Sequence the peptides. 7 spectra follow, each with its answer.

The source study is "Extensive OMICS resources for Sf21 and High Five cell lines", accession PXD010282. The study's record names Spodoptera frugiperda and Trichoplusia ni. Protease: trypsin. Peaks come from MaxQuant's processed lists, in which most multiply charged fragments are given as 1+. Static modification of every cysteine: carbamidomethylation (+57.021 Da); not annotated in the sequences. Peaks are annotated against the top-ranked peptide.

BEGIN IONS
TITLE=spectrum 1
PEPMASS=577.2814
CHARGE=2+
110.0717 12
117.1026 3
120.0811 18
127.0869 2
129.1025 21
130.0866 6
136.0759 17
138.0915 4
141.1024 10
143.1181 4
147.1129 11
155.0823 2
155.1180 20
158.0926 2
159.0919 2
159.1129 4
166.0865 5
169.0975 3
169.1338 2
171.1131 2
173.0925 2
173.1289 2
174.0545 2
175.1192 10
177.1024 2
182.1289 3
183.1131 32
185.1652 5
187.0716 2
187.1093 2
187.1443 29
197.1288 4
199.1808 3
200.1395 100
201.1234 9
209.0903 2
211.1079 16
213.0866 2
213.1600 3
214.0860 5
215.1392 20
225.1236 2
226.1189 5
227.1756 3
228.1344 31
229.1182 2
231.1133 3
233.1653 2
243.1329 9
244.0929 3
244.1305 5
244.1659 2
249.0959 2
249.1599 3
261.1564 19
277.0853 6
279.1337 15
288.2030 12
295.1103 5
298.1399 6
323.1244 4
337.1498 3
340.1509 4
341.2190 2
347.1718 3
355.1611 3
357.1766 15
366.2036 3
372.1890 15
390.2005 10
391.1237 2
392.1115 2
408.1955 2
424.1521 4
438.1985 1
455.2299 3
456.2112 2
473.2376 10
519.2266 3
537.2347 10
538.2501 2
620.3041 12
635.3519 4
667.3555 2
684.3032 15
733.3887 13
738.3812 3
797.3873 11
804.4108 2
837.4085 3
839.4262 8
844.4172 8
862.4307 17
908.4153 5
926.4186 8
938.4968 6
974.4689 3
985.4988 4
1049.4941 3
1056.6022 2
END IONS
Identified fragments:
147.11: y1 +K
261.16: y2 +N
390.20: y3 +E
537.23: y4 +M(+15.99)
684.30: y5 +F
797.39: y6 +L
228.13: b2 +NL
357.18: b3 +E
129.10: y1-H2O
130.09: y1-NH3
244.13: y2-NH3
372.19: y3-H2O
473.24: y4-CH4SO
519.23: y4-H2O
620.30: y5-CH4SO
733.39: y6-CH4SO
862.43: y7-CH4SO
908.42: y7-H2O
211.11: b2-NH3
340.15: b3-NH3
200.14: a2
408.20: LFM(+15.99) internal
424.15: FM(+15.99)E internal
120.08: Imm-F
Proposed peptide: NLELFM(+15.99)ENK
Assignment confidence: high
Modified residues: oxidation on M6
Calculated mass: 1152.5485 Da
Mass error: -0.2 ppm

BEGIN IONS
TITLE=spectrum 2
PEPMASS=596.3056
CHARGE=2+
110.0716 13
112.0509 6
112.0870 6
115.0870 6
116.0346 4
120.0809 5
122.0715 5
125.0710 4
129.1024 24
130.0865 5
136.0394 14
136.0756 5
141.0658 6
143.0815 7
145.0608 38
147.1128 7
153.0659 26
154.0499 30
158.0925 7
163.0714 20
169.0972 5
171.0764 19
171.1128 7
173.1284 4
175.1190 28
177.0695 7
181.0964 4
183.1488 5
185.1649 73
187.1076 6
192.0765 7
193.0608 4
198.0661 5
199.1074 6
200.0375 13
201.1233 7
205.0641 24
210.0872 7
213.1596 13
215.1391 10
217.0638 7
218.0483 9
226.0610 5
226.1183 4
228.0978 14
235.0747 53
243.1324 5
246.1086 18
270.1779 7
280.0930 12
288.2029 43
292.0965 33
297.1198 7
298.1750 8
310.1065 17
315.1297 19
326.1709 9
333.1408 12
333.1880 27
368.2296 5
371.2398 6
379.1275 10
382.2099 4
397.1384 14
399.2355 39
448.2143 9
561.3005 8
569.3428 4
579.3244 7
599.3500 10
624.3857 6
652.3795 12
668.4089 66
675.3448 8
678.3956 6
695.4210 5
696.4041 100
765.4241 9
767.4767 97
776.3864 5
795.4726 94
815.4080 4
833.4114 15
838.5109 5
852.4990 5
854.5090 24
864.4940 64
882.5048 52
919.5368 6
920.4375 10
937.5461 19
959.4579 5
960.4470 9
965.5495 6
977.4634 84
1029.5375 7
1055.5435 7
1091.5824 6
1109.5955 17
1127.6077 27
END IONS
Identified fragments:
163.07: y2 +GS
310.11: y3 +M(+15.99)
397.14: y4 +S
243.13: b2 +LE
399.24: b3 +R
696.40: b6 +PTV
795.47: b7 +V
882.50: b8 +S
1029.54: b9 +M(+15.99)
145.06: y2-H2O
246.11: y3-CH4SO
292.10: y3-H2O
333.14: y4-CH4SO
379.13: y4-H2O
382.21: b3-NH3
579.32: b5-H2O
678.40: b6-H2O
864.49: b8-H2O
215.14: a2
371.24: a3
668.41: a6
767.48: a7
854.51: a8
298.18: PTV internal
112.09: Imm-R-NH3
Proposed peptide: LERPTVVSM(+15.99)GS
Assignment confidence: high
Modified residues: oxidation on M9
Calculated mass: 1190.5965 Da
Mass error: +0.1 ppm

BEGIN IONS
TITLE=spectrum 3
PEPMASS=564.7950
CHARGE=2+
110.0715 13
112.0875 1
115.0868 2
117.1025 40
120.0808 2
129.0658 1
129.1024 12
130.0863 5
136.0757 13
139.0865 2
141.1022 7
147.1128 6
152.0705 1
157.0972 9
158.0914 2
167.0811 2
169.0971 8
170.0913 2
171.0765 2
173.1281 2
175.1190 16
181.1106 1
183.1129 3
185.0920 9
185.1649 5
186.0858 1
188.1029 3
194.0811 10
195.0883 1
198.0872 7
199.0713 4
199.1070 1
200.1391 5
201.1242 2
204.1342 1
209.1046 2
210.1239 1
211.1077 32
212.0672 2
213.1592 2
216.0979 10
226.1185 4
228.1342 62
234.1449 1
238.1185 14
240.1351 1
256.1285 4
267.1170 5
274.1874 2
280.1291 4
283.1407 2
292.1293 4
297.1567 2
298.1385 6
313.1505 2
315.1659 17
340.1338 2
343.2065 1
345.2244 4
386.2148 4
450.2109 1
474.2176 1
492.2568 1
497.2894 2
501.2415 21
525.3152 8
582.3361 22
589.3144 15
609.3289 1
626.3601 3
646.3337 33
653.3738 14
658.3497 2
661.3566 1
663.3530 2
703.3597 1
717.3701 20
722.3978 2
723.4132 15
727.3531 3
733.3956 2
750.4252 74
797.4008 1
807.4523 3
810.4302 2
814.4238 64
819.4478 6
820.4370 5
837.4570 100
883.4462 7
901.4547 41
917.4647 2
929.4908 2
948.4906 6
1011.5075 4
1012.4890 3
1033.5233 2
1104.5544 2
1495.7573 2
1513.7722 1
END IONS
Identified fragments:
175.12: y1 +R
274.19: y2 +V
345.22: y3 +A
492.26: y4 +M(+15.99)
589.31: y5 +P
646.33: y6 +G
717.37: y7 +A
814.42: y8 +P
901.45: y9 +S
228.13: b2 +VQ
315.17: b3 +S
158.09: y1-NH3
525.32: y5-CH4SO
582.34: y6-CH4SO
653.37: y7-CH4SO
750.43: y8-CH4SO
797.40: y8-NH3
837.46: y9-CH4SO
883.45: y9-H2O
1011.51: y10-H2O
1012.49: y10-NH3
210.12: b2-H2O
211.11: b2-NH3
297.16: b3-H2O
298.14: b3-NH3
200.14: a2
226.12: PAG internal
238.12: SPA-H2O internal
256.13: SPA internal
313.15: QSP internal
112.09: Imm-R-NH3
Proposed peptide: VQSPAGPM(+15.99)AVR
Assignment confidence: high
Modified residues: oxidation on M8
Calculated mass: 1127.5757 Da
Mass error: -0.2 ppm

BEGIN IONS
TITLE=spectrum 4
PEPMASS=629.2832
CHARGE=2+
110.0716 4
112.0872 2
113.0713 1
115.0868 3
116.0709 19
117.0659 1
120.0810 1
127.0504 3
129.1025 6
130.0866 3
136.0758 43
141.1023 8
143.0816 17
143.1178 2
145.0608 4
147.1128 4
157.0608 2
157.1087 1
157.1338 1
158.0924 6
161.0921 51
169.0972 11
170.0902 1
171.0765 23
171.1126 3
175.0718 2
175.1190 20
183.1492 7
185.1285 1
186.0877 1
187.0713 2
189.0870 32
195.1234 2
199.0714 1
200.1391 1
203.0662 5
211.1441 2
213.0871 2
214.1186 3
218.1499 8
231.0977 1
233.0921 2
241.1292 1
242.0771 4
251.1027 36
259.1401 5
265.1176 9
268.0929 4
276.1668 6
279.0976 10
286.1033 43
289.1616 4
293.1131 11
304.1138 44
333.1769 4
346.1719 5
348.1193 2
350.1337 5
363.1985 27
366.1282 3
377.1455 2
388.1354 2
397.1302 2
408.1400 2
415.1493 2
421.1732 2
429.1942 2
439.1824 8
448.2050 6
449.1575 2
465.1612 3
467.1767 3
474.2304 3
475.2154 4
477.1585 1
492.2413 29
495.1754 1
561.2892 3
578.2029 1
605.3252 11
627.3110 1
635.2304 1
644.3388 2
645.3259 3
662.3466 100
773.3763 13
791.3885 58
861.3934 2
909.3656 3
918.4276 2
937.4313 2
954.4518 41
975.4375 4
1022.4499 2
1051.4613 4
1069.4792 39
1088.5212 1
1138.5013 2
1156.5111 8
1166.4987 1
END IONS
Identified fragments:
175.12: y1 +R
276.17: y2 +T
363.20: y3 +S
492.24: y4 +E
605.33: y5 +I
662.35: y6 +G
791.39: y7 +E
954.45: y8 +Y
1069.48: y9 +D
1156.51: y10 +S
189.09: b2 +TS
304.11: b3 +D
467.18: b4 +Y
157.11: y1-H2O
158.09: y1-NH3
259.14: y2-NH3
346.17: y3-NH3
474.23: y4-H2O
475.22: y4-NH3
644.34: y6-H2O
645.33: y6-NH3
773.38: y7-H2O
937.43: y8-NH3
1051.46: y9-H2O
1138.50: y10-H2O
171.08: b2-H2O
286.10: b3-H2O
635.23: b6-H2O
161.09: a2
439.18: a4
143.12: GI-CO internal
171.11: GI internal
175.07: SD-CO internal
187.07: EG internal
203.07: SD internal
251.10: DY-CO internal
265.12: YE-CO internal
279.10: DY internal
293.11: YE internal
348.12: SDY-H2O internal
350.13: YEG internal
366.13: SDY internal
408.14: DYE internal
465.16: DYEG internal
495.18: SDYE internal
112.09: Imm-R-NH3
136.08: Imm-Y
Proposed peptide: TSDYEGIESTR
Assignment confidence: high
Modified residues: none
Calculated mass: 1256.5521 Da
Mass error: -0.2 ppm

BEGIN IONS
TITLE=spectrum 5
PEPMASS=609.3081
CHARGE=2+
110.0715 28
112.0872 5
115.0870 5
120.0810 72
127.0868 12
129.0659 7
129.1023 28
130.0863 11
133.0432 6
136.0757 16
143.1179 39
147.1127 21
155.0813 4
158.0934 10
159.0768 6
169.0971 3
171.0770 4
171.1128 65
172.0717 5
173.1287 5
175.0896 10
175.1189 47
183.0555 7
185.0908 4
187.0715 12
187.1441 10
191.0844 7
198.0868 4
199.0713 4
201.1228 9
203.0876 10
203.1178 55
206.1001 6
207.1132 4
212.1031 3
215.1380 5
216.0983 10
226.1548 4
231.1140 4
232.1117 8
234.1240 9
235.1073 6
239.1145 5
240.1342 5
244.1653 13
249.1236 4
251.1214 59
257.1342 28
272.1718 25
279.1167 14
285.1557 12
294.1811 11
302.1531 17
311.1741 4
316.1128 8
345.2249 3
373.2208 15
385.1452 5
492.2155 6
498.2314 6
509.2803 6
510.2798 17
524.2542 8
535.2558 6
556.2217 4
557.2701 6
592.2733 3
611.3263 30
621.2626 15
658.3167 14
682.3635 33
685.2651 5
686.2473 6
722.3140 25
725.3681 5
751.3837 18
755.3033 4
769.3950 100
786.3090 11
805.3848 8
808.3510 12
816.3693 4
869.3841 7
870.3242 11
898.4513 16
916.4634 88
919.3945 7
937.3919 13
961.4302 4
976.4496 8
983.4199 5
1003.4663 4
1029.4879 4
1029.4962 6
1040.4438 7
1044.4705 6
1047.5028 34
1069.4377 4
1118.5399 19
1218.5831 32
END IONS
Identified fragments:
175.12: y1 +R
272.17: y2 +P
373.22: y3 +T
510.28: y4 +H
611.33: y5 +T
682.36: y6 +A
769.40: y7 +S
916.46: y8 +F
1047.50: y9 +M
524.25: y9++
1118.54: y10 +A
171.11: b2 +VA
302.15: b3 +M
158.09: y1-NH3
751.38: y7-H2O
898.45: y8-H2O
1029.50: y9-H2O
143.12: a2
159.08: SA internal
207.11: FS-CO internal
235.11: FS internal
239.11: TH internal
251.12: MF-CO internal
279.12: MF internal
110.07: Imm-H
112.09: Imm-R-NH3
120.08: Imm-F
Proposed peptide: VAMFSATHTPR
Assignment confidence: high
Modified residues: none
Calculated mass: 1216.6023 Da
Mass error: -0.5 ppm

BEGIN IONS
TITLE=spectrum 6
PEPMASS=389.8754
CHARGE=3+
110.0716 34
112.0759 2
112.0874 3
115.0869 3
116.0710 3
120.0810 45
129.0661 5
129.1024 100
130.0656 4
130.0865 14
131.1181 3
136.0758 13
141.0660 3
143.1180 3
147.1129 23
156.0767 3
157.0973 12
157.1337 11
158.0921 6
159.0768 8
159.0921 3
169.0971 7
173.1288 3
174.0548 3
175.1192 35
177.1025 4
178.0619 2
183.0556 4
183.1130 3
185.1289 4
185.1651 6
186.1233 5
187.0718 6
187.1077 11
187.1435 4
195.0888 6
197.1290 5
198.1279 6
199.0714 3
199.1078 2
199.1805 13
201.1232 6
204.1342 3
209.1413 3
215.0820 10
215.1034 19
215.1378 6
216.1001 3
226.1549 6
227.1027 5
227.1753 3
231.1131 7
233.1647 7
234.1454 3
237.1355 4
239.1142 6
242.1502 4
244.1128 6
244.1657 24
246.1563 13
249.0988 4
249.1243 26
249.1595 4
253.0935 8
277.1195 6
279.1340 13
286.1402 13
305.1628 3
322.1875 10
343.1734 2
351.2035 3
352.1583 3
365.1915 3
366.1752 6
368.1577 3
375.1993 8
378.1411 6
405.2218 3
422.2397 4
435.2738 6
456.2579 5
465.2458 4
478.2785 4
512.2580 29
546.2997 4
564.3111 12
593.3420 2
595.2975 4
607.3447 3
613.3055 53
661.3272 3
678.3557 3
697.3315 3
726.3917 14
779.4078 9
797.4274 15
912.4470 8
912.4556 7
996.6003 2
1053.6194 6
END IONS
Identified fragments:
175.12: y1 +R
246.16: y2 +A
375.20: y3 +E
512.26: y4 +H
613.31: y5 +T
726.39: y6 +I
797.43: y7 +A
912.46: y8 +D
157.10: b2 +GV
158.09: y1-NH3
595.30: y5-H2O
129.10: a2
286.14: VDA internal
368.16: THE internal
110.07: Imm-H
112.09: Imm-R-NH3
Proposed peptide: GVVDAITHEAR
Assignment confidence: high
Modified residues: none
Calculated mass: 1166.6044 Da
Mass error: -0.0 ppm

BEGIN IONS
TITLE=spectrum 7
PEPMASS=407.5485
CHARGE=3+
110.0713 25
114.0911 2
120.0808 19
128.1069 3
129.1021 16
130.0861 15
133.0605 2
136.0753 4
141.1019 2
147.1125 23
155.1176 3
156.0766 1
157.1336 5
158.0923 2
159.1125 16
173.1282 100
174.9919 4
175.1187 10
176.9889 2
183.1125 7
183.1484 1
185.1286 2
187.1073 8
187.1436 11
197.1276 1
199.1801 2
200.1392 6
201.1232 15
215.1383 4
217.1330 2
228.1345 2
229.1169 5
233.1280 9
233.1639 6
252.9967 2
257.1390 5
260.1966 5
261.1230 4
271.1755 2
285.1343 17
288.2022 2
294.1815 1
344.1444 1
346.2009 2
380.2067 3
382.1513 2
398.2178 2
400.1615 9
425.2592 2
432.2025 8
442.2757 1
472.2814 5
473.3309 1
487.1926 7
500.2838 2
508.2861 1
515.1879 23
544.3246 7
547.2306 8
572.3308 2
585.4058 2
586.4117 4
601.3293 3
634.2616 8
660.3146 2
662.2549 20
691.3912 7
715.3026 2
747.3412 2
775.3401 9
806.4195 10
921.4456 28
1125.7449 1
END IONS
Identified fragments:
147.11: y1 +K
260.20: y2 +I
544.32: y4 +HF
691.39: y5 +F
346.20: y5++
806.42: y6 +D
921.45: y7 +D
187.11: b2 +VS
129.10: y1-H2O
130.09: y1-NH3
159.11: a2
344.14: LDD internal
398.22: HFI internal
400.16: DFH internal
432.20: FHF internal
515.19: DDFH internal
547.23: DFHF internal
110.07: Imm-H
120.08: Imm-F
Proposed peptide: VSLDDFHFIK
Assignment confidence: high
Modified residues: none
Calculated mass: 1219.6237 Da
Mass error: -0.0 ppm
Taxon: Spodoptera frugiperda